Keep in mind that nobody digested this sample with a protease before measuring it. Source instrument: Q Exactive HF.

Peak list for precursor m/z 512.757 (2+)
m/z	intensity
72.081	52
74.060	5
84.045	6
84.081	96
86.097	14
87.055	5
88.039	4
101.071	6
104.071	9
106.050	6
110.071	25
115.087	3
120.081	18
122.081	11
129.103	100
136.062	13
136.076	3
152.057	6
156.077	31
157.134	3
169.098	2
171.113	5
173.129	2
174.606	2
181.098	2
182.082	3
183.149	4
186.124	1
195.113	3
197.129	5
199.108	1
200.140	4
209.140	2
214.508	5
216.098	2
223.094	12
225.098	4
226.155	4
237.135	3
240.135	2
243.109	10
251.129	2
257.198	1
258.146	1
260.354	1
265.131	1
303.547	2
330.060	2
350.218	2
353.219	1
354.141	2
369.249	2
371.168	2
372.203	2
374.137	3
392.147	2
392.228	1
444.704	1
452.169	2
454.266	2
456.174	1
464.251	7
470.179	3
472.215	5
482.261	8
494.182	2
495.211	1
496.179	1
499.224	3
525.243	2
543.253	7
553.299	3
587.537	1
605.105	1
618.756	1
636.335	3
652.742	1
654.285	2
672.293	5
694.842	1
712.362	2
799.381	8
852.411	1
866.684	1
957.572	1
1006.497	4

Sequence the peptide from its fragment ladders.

The precursor at m/z 512.757 with charge 2+ has a neutral mass of 1023.499 Da.

y series, C-terminal end first, starting from the mass of water plus a proton (19.018):
y1 156.077: +137.059 = H
y2 243.109: +87.032 = S
y3 371.168: +128.059 = Q
y4 472.215: +101.047 = T
y5 543.253: +71.038 = A
y6 672.293: +129.040 = E
Intact peptide (MH+) less the final y ion: 352.21 = a stretch of undetermined residues

b series from the N-terminal end, starting value H+ (1.007):
b? 353.219: +352.212 = a stretch of undetermined residues
b? 482.261: +129.042 = E
b? 553.299: +71.038 = A

These steps get as far as (352.212 Da)EATQSH, leaving the gaps open.

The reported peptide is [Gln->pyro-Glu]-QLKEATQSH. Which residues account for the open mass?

352.212: [Gln->pyro-Glu]-QLK, 352.211 by calculation
Total: 1023.499 Da calculated, 1023.499 Da from the precursor.

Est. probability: 99%
Fragment assignments: y1 (156.077), y2 (243.109), y3 (371.168), y4 (472.215), y5 (543.253), y6 (672.293), b3 (353.219), b4 (482.261), b5 (553.299), y2-H2O (225.098), y3-NH3 (354.141), y5-H2O (525.243), y6-H2O (654.285), b4-H2O (464.251), b6-H2O (636.335), b8-NH3 (852.411), a1 (84.045), a2 (197.129), a4 (454.266), immonium T (74.060), immonium K-NH3 (84.081), immonium L/I (86.097), immonium Q (101.071), immonium H (110.071)